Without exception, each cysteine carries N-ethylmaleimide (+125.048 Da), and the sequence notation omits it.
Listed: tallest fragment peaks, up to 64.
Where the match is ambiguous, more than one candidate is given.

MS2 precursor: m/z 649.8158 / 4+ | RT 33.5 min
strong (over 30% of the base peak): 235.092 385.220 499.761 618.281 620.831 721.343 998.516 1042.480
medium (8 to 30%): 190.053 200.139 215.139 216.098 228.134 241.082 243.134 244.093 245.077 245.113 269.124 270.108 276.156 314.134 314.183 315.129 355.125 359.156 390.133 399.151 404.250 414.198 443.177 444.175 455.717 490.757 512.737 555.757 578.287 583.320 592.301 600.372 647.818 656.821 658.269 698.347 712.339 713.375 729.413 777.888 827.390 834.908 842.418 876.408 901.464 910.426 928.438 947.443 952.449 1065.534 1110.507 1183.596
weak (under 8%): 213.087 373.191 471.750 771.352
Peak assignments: y2 276.16, y3 404.25, y5 600.37, y6 729.41, y8 901.46, y9 998.52, y9^2 499.76, y12 1183.60, y12^2 592.30, y13^2 656.82, y14^2 721.34, y15^2 777.89, y16^2 834.91, b2 314.18, b3 385.22, b5 583.32, b6 698.35, b7 827.39, b7^2 414.20, b8 928.44, b9 1042.48, b10^2 578.29, y9-H2O^2 490.76, y13-H2O^2 647.82, y14-H2O^2 712.34, b8-H2O 910.43, b8-H2O^2 455.72, b9-H2O^2 512.74, int NI-CO 200.14, int IE-CO 215.14, int TN 216.10, int NI 228.13, int IE 243.13, int EGG 244.09, int DE 245.08, int PGD 270.11, int PTD 314.13, int EGGA 315.13, int PGDE 399.15, int PTDE 443.18, int PTDETN 658.27
Likeliest peptide: K[+114.0429]AAPTDETNIEEGGAPGDEPVKEK (confidence 99%)
Mods: a diglycine remnant of ubiquitin on K1
Theoretical neutral mass: 2595.2300 Da
Bonds covered: 16 of 23
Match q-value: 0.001
Protein match: Caveolin-1 (cav-1, Q94051)
Position in protein: 51-74

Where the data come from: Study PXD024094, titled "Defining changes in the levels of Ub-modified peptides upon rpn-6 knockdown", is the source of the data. Material from Caenorhabditis elegans was analysed. Recorded for this sample: material: whole worms; genotype: wild type; time: day 5 of adulthood; extract: diGly (K-ε-GG) peptide enrichment; treatment: vector RNAi (control). Digestion was done with trypsin. Recorded with HCD fragmentation (instrument: Q Exactive HF).